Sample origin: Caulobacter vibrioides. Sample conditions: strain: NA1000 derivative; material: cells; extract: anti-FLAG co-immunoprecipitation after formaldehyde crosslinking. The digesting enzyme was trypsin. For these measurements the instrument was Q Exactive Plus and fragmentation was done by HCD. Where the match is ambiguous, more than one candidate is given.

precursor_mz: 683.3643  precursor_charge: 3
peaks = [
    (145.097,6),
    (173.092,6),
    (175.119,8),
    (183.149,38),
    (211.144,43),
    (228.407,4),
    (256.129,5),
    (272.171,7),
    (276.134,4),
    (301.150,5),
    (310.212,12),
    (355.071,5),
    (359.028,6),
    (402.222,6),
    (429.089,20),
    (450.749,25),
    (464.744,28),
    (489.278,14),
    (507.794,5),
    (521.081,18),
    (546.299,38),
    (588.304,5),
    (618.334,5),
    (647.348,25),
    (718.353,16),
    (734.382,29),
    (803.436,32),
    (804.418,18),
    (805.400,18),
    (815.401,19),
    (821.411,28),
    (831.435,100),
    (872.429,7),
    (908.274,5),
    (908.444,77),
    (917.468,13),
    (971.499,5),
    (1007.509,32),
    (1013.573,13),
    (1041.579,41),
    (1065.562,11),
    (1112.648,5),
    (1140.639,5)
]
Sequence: FLRDEGIPIVSSSTGGVSAR - almost certain
PTMs: none
Molecular formula: C88H146N26O30
Calculated mass: 2047.0698 Da
Share of listed intensity explained: 73%
Bond coverage: 11 of 19
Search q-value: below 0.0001
Species: Caulobacter vibrioides
Residues the ladder does not order: F1-G6, G16-A19
Fragment ions: [(831.435, "b7"), (908.444, "y10"), (211.144, "IP internal"), (1041.579, "b9"), (546.299, "y6"), (183.149, "IP-CO internal"), (1007.509, "y11"), (803.436, "a7"), (734.382, "y8"), (464.744, "b8 2+"), (821.411, "y9"), (647.348, "y7"), (718.353, "b6"), (489.278, "y5"), (1013.573, "a9"), (310.212, "PIV internal"), (175.119, "y1"), (1140.639, "b10"), (301.150, "GGVS internal"), (1112.648, "a10")]